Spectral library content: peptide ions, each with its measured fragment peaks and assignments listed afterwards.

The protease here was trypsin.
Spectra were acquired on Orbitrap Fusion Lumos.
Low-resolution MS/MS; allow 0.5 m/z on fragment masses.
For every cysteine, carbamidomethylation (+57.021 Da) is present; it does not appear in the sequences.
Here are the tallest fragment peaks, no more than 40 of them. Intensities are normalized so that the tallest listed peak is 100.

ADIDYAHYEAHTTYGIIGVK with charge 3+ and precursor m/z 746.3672
  m=602.5 h=46
  m=630.1 h=34
  m=648.4 h=54
  m=684.6 h=42
  m=705.7 h=36
  m=717.4 h=55
  m=722.1 h=37
  m=726.6 h=45 [y13 2+]
  m=734.6 h=34
  m=740.2 h=50
  m=786.6 h=65 [b7]
  m=795.2 h=67 [y14 2+]
  m=811.7 h=33
  m=818.5 h=61
  m=830.6 h=62 [y15 2+]
  m=846.3 h=40
  m=850.5 h=79 [y8]
  m=855.6 h=46
  m=860.5 h=41
  m=865.8 h=40
  m=870.6 h=42
  m=902.5 h=42
  m=903.5 h=93
  m=911.8 h=65 [b16 2+]
  m=919.5 h=68
  m=932.7 h=37
  m=941.5 h=34
  m=951.7 h=92 [y9]
  m=960.3 h=35
  m=969.8 h=100 [y17 2+]
  m=973.7 h=34
  m=990.6 h=77
  m=996.8 h=66 [b18 2+]
  m=1030.6 h=33
  m=1061.6 h=33
  m=1078.6 h=36 [b9]
  m=1088.6 h=42 [y10]
  m=1114.6 h=39
  m=1149.6 h=52 [b10]
  m=1159.6 h=40 [y11]
ID confidence: 0.99